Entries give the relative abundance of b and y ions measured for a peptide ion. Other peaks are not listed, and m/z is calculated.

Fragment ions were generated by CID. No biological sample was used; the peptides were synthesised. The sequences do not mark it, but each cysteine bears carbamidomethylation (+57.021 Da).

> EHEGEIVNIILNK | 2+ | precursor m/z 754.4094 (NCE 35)
ion at 261.156, 0.163 y2
ion at 267.109, 0.192 b2
ion at 348.153, 0.013 b6++
ion at 374.240, 0.352 y3
ion at 396.151, 0.211 b3
ion at 407.263, 0.047 y7++
ion at 453.173, 0.039 b4
ion at 454.709, 0.020 b8++
ion at 463.805, 0.002 y8++
ion at 487.324, 0.445 y4
ion at 511.251, 0.023 b9++
ion at 528.327, 0.010 y9++
ion at 567.793, 0.024 b10++
ion at 582.215, 0.170 b5
ion at 600.408, 0.145 y5
ion at 621.359, 0.168 y11++
ion at 624.335, 0.019 b11++
ion at 681.357, 0.030 b12++
ion at 689.888, 0.394 y12++
ion at 695.299, 0.290 b6
ion at 714.451, 0.655 y6
ion at 794.368, 0.209 b7
ion at 813.519, 0.800 y7
ion at 908.411, 0.090 b8
ion at 926.603, 0.725 y8
ion at 1021.495, 0.302 b9
ion at 1055.646, 0.137 y9
ion at 1112.667, 0.844 y10
ion at 1134.579, 0.353 b10
ion at 1241.710, 1.000 y11
ion at 1247.663, 0.196 b11
ion at 1361.706, 0.070 b12
ion at 1378.769, 0.004 y12

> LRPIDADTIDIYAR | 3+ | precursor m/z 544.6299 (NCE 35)
ion at 175.119, 0.032 y1
ion at 184.126, 0.001 b3++
ion at 205.113, 0.001 y3++
ion at 246.156, 0.052 y2
ion at 261.655, 0.006 y4++
ion at 270.192, 0.021 b2
ion at 298.182, 0.007 b5++
ion at 319.169, 0.007 y5++
ion at 333.700, 0.018 b6++
ion at 367.245, 0.015 b3
ion at 375.711, 0.064 y6++
ion at 391.214, 0.035 b7++
ion at 409.219, 0.284 y3
ion at 426.235, 0.052 y7++
ion at 441.738, 0.245 b8++
ion at 480.329, 0.049 b4
ion at 483.748, 0.013 y8++
ion at 498.280, 0.570 b9++
ion at 519.267, 0.016 y9++
ion at 522.303, 0.198 y4
ion at 555.793, 0.159 b10++
ion at 595.356, 0.058 b5
ion at 612.335, 0.305 b11++
ion at 633.322, 0.005 y11++
ion at 637.330, 1.000 y5
ion at 666.393, 0.034 b6
ion at 681.849, 0.016 y12++
ion at 693.867, 0.121 b12++
ion at 729.385, 0.121 b13++
ion at 750.414, 0.127 y6
ion at 759.899, 0.019 y13++
ion at 781.420, 0.062 b7
ion at 851.462, 0.022 y7
ion at 882.468, 0.122 b8
ion at 966.489, 0.004 y8
ion at 995.552, 0.011 b9
ion at 1110.579, 0.021 b10

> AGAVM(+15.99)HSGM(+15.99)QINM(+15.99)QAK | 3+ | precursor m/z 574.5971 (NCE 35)
ion at 200.103, 0.062 b3
ion at 218.150, 0.018 y2
ion at 247.126, 0.005 y4++
ion at 292.136, 0.002 b6++
ion at 299.171, 0.046 b4
ion at 304.147, 0.017 y5++
ion at 346.208, 0.041 y3
ion at 360.689, 0.041 y6++
ion at 364.163, 0.008 b8++
ion at 424.718, 0.055 y7++
ion at 437.681, 0.190 b9++
ion at 446.207, 0.146 b5
ion at 493.244, 0.177 y4
ion at 498.236, 0.077 y8++
ion at 501.710, 0.551 b10++
ion at 526.747, 0.454 y9++
ion at 558.252, 0.813 b11++
ion at 583.266, 0.037 b6
ion at 607.287, 1.000 y5
ion at 615.274, 0.088 b12++
ion at 638.792, 0.148 y11++
ion at 670.298, 0.041 b7
ion at 688.791, 0.062 b13++
ion at 712.310, 0.786 y12++
ion at 720.371, 0.263 y6
ion at 727.319, 0.053 b8
ion at 752.821, 0.161 b14++
ion at 761.844, 0.589 y13++
ion at 788.339, 0.361 b15++
ion at 797.363, 0.354 y14++
ion at 825.873, 0.123 y15++
ion at 848.429, 0.129 y7
ion at 874.355, 0.096 b9
ion at 995.465, 0.003 y8
ion at 1002.413, 0.071 b10
ion at 1052.486, 0.019 y9
ion at 1115.497, 0.025 b11
ion at 1139.518, 0.008 y10

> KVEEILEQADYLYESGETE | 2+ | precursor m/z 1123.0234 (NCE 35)
ion at 357.213, 0.028 b3
ion at 378.151, 0.008 y3
ion at 435.172, 0.018 y4
ion at 486.256, 0.085 b4
ion at 522.204, 0.186 y5
ion at 578.298, 0.005 b10++
ion at 599.340, 0.177 b5
ion at 651.247, 0.186 y6
ion at 712.424, 0.314 b6
ion at 716.372, 0.010 b12++
ion at 814.310, 0.579 y7
ion at 841.467, 0.477 b7
ion at 862.425, 0.105 b14++
ion at 905.941, 0.036 b15++
ion at 927.394, 0.415 y8
ion at 934.452, 0.074 b16++
ion at 969.525, 0.560 b8
ion at 998.973, 0.246 b17++
ion at 1040.562, 0.658 b9
ion at 1049.497, 0.307 b18++
ion at 1090.458, 0.384 y9
ion at 1155.589, 0.341 b10
ion at 1205.484, 0.145 y10
ion at 1276.522, 0.283 y11
ion at 1318.652, 0.710 b11
ion at 1404.580, 0.304 y12
ion at 1431.737, 1.000 b12
ion at 1533.623, 0.252 y13
ion at 1594.800, 0.570 b13
ion at 1646.707, 0.145 y14
ion at 1723.843, 0.409 b14
ion at 1759.791, 0.032 y15
ion at 1810.875, 0.141 b15
ion at 1867.896, 0.042 b16
ion at 1888.833, 0.019 y16
ion at 1996.939, 0.051 b17

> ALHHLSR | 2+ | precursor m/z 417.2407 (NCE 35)
ion at 175.119, 0.087 y1
ion at 185.128, 0.028 b2
ion at 230.127, 0.003 b4++
ion at 256.651, 0.065 y4++
ion at 262.151, 0.067 y2
ion at 322.187, 0.209 b3
ion at 325.180, 1.000 y5++
ion at 330.185, 0.025 b6++
ion at 375.235, 0.155 y3
ion at 381.722, 0.066 y6++
ion at 459.246, 0.041 b4
ion at 512.294, 0.434 y4
ion at 572.330, 0.043 b5
ion at 649.353, 0.122 y5
ion at 659.362, 0.022 b6
ion at 762.437, 0.001 y6

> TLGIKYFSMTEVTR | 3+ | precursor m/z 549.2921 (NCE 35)
ion at 175.119, 0.010 y1
ion at 188.121, 0.010 y3++
ion at 215.139, 0.105 b2
ion at 252.642, 0.002 y4++
ion at 272.160, 0.012 b3
ion at 276.167, 0.030 y2
ion at 303.166, 0.059 y5++
ion at 338.705, 0.001 b6++
ion at 368.687, 0.028 y6++
ion at 375.235, 0.113 y3
ion at 385.245, 0.029 b4
ion at 412.203, 0.034 y7++
ion at 412.239, 0.034 b7++
ion at 455.755, 0.019 b8++
ion at 485.737, 0.013 y8++
ion at 504.278, 0.138 y4
ion at 513.340, 0.030 b5
ion at 521.276, 0.055 b9++
ion at 567.268, 0.006 y9++
ion at 571.799, 0.046 b10++
ion at 605.325, 0.145 y5
ion at 631.316, 0.049 y10++
ion at 636.321, 0.074 b11++
ion at 676.403, 0.011 b6
ion at 685.855, 0.042 b12++
ion at 687.858, 0.022 y11++
ion at 716.369, 1.000 y12++
ion at 736.366, 0.043 y6
ion at 736.379, 0.043 b13++
ion at 772.911, 0.017 y13++
ion at 823.398, 0.030 y7
ion at 823.471, 0.030 b7
ion at 910.503, 0.035 b8
ion at 970.466, 0.003 y8
ion at 1041.544, 0.035 b9
ion at 1133.530, 0.002 y9
ion at 1142.591, 0.006 b10
ion at 1271.634, 0.002 b11

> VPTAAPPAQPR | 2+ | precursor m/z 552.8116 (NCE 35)
ion at 175.119, 0.001 y1
ion at 197.128, 0.017 b2
ion at 272.172, 0.014 y2
ion at 284.664, 0.004 y5++
ion at 298.176, 0.016 b3
ion at 333.190, 0.155 y6++
ion at 369.213, 0.066 b4
ion at 400.230, 0.004 y3
ion at 404.227, 0.001 y8++
ion at 440.250, 0.378 b5
ion at 454.751, 0.012 y9++
ion at 471.267, 0.003 y4
ion at 503.277, 0.214 y10++
ion at 537.303, 0.013 b6
ion at 568.320, 0.042 y5
ion at 634.356, 0.001 b7
ion at 665.373, 1.000 y6
ion at 705.393, 0.004 b8
ion at 736.410, 0.155 y7
ion at 807.447, 0.067 y8
ion at 833.452, 0.018 b9
ion at 908.495, 0.081 y9
ion at 930.504, 0.001 b10
ion at 1005.548, 0.003 y10

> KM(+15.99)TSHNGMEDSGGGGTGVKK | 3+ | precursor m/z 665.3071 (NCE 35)
ion at 275.208, 0.062 y2
ion at 276.138, 0.043 b2
ion at 295.187, 0.038 y6++
ion at 323.698, 0.033 y7++
ion at 380.719, 0.073 y9++
ion at 386.674, 0.063 b7++
ion at 424.235, 0.438 y10++
ion at 452.194, 0.092 b8++
ion at 481.749, 0.103 y11++
ion at 516.716, 0.244 b9++
ion at 546.270, 0.176 y12++
ion at 574.229, 0.983 b10++
ion at 589.367, 0.240 y6
ion at 601.276, 0.776 b5
ion at 611.790, 0.244 y13++
ion at 617.745, 0.349 b11++
ion at 646.388, 0.707 y7
ion at 674.766, 0.095 b13++
ion at 703.277, 0.574 b14++
ion at 703.410, 0.574 y8
ion at 760.431, 0.160 y9
ion at 765.852, 0.053 y16++
ion at 782.312, 0.078 b16++
ion at 810.823, 0.033 b17++
ion at 847.463, 0.544 y10
ion at 859.892, 0.091 y18++
ion at 860.357, 0.424 b18++
ion at 924.404, 0.388 b19++
ion at 933.409, 1.000 y19++
ion at 962.490, 0.368 y11
ion at 1091.533, 0.273 y12
ion at 1147.451, 0.046 b10
ion at 1279.595, 0.086 y14
ion at 1393.638, 0.125 y15

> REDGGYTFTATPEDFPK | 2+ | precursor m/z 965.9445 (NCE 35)
ion at 286.151, 0.046 b2
ion at 391.234, 0.482 y3
ion at 401.178, 0.719 b3
ion at 458.199, 0.080 b4
ion at 463.704, 0.054 b8++
ion at 503.248, 0.048 y9++
ion at 506.261, 0.163 y4
ion at 514.228, 0.036 b9++
ion at 515.221, 0.074 b5
ion at 600.270, 0.085 b11++
ion at 627.306, 0.090 y11++
ion at 635.304, 0.116 y5
ion at 678.284, 0.258 b6
ion at 713.318, 0.067 b13++
ion at 732.356, 0.546 y6
ion at 737.348, 0.043 y13++
ion at 770.831, 0.227 b14++
ion at 779.332, 0.282 b7
ion at 823.373, 0.098 y15++
ion at 833.404, 0.382 y7
ion at 844.365, 0.118 b15++
ion at 887.894, 0.070 y16++
ion at 892.892, 0.172 b16++
ion at 904.441, 0.212 y8
ion at 926.400, 0.417 b8
ion at 1005.489, 0.109 y9
ion at 1027.448, 0.157 b9
ion at 1098.485, 0.276 b10
ion at 1152.557, 0.177 y10
ion at 1199.533, 0.637 b11
ion at 1253.605, 0.058 y11
ion at 1296.585, 0.054 b12
ion at 1416.668, 0.045 y12
ion at 1425.628, 0.222 b13
ion at 1473.690, 0.016 y13
ion at 1530.711, 0.944 y14
ion at 1540.655, 1.000 b14
ion at 1645.738, 0.133 y15
ion at 1687.724, 0.539 b15
ion at 1774.781, 0.050 y16
ion at 1784.776, 0.060 b16

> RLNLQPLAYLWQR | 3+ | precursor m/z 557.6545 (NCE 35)
ion at 175.119, 0.036 y1
ion at 245.132, 0.004 y3++
ion at 249.163, 0.018 b4++
ion at 270.192, 0.004 b2
ion at 301.674, 0.034 y4++
ion at 303.178, 0.109 y2
ion at 313.193, 0.130 b5++
ion at 361.719, 0.237 b6++
ion at 383.206, 0.135 y5++
ion at 384.235, 0.062 b3
ion at 418.261, 0.369 b7++
ion at 418.724, 0.369 y6++
ion at 453.780, 0.426 b8++
ion at 475.266, 0.002 y7++
ion at 489.257, 0.613 y3
ion at 497.319, 0.066 b4
ion at 523.793, 0.427 y8++
ion at 535.311, 0.324 b9++
ion at 587.822, 0.007 y9++
ion at 591.853, 1.000 b10++
ion at 602.341, 0.197 y4
ion at 625.378, 0.452 b5
ion at 644.364, 0.004 y10++
ion at 684.893, 0.242 b11++
ion at 701.385, 0.003 y11++
ion at 748.922, 0.324 b12++
ion at 765.404, 0.362 y5
ion at 835.515, 0.064 b7
ion at 836.441, 0.334 y6
ion at 906.552, 0.109 b8
ion at 949.525, 0.013 y7
ion at 1046.578, 0.103 y8
ion at 1069.615, 0.064 b9
ion at 1182.699, 0.017 b10
ion at 1287.721, 0.001 y10

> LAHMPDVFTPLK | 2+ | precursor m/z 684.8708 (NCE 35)
ion at 260.197, 0.014 y2
ion at 322.187, 0.230 b3
ion at 352.721, 0.001 y6++
ion at 357.250, 0.070 y3
ion at 410.234, 0.006 y7++
ion at 453.228, 0.217 b4
ion at 456.226, 0.008 b8++
ion at 458.297, 0.040 y4
ion at 524.281, 0.011 y9++
ion at 550.281, 0.009 b5
ion at 555.276, 0.012 b10++
ion at 592.810, 0.845 y10++
ion at 605.366, 0.020 y5
ion at 628.329, 0.072 y11++
ion at 665.308, 0.030 b6
ion at 704.434, 0.061 y6
ion at 764.376, 0.023 b7
ion at 819.461, 0.017 y7
ion at 911.444, 0.037 b8
ion at 916.514, 1.000 y8
ion at 1012.492, 0.083 b9
ion at 1047.554, 0.250 y9
ion at 1109.545, 0.018 b10
ion at 1184.613, 0.024 y10
ion at 1222.629, 0.052 b11

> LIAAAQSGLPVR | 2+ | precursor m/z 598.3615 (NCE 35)
ion at 175.119, 0.029 y1
ion at 227.175, 0.170 b2
ion at 274.187, 0.008 y2
ion at 298.213, 0.090 b3
ion at 369.250, 0.083 b4
ion at 371.240, 1.000 y3
ion at 378.722, 0.007 y7++
ion at 414.240, 0.017 y8++
ion at 440.287, 0.121 b5
ion at 449.759, 0.007 y9++
ion at 484.324, 0.168 y4
ion at 485.277, 0.278 y10++
ion at 541.346, 0.323 y5
ion at 568.345, 0.130 b6
ion at 628.378, 0.300 y6
ion at 655.377, 0.136 b7
ion at 712.399, 0.110 b8
ion at 756.436, 0.331 y7
ion at 825.483, 0.643 b9
ion at 827.473, 0.276 y8
ion at 898.510, 0.175 y9
ion at 922.536, 0.007 b10
ion at 969.548, 0.680 y10
ion at 1021.604, 0.100 b11
ion at 1082.632, 0.004 y11

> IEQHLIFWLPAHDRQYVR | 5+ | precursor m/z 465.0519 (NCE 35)
ion at 175.119, 0.015 y1
ion at 219.129, 0.006 y3++
ion at 241.142, 0.009 y5+++
ion at 243.134, 0.051 b2
ion at 254.629, 0.008 b4++
ion at 274.187, 0.013 y2
ion at 279.484, 0.010 y6+++
ion at 283.158, 0.008 y4++
ion at 311.171, 0.027 b5++
ion at 325.170, 0.027 y7+++
ion at 361.209, 0.023 y5++
ion at 367.713, 0.024 b6++
ion at 371.193, 0.019 b3
ion at 381.200, 0.285 y9+++
ion at 418.895, 0.070 y10+++
ion at 437.251, 0.148 y3
ion at 441.248, 0.042 b7++
ion at 480.921, 0.041 y11+++
ion at 487.252, 0.089 y7++
ion at 508.251, 0.051 b4
ion at 522.770, 0.044 y8++
ion at 534.281, 0.090 b13+++
ion at 534.287, 0.090 b8++
ion at 565.309, 0.012 y4
ion at 567.639, 0.082 y13+++
ion at 571.297, 1.000 y9++
ion at 586.314, 0.014 b14+++
ion at 590.829, 0.040 b9++
ion at 605.334, 0.040 y14+++
ion at 621.336, 0.045 b5
ion at 627.839, 0.153 y10++
ion at 629.000, 0.039 b15+++
ion at 651.020, 0.013 y15+++
ion at 683.355, 0.005 b16+++
ion at 693.706, 0.004 y16+++
ion at 716.378, 0.007 b17+++
ion at 720.878, 0.098 y11++
ion at 721.410, 0.098 y5
ion at 734.420, 0.027 b6
ion at 736.720, 0.007 y17+++
ion at 743.404, 0.007 b12++
ion at 794.413, 0.021 y12++
ion at 836.437, 0.001 y6
ion at 850.955, 0.001 y13++
ion at 881.488, 0.017 b7
ion at 973.496, 0.001 y7
ion at 976.026, 0.001 y15++
ion at 1067.567, 0.011 b8
ion at 1180.651, 0.002 b9

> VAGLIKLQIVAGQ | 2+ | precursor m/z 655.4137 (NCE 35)
ion at 204.098, 0.040 y2
ion at 228.134, 0.051 b3
ion at 275.135, 0.151 y3
ion at 341.218, 0.202 b4
ion at 348.244, 0.002 b7++
ion at 374.203, 0.138 y4
ion at 412.274, 0.063 b8++
ion at 454.302, 0.550 b5
ion at 468.816, 0.081 b9++
ion at 485.308, 0.025 y9++
ion at 487.287, 0.198 y5
ion at 518.350, 0.426 b10++
ion at 553.868, 0.766 b11++
ion at 570.361, 0.056 y11++
ion at 582.379, 1.000 b12++
ion at 582.397, 1.000 b6
ion at 605.880, 0.014 y12++
ion at 615.346, 0.084 y6
ion at 695.481, 0.248 b7
ion at 728.430, 0.081 y7
ion at 823.540, 0.575 b8
ion at 856.525, 0.268 y8
ion at 936.624, 0.658 b9
ion at 969.609, 0.186 y9
ion at 1035.693, 0.980 b10
ion at 1082.693, 0.005 y10
ion at 1106.730, 0.375 b11
ion at 1139.715, 0.030 y11
ion at 1163.751, 0.164 b12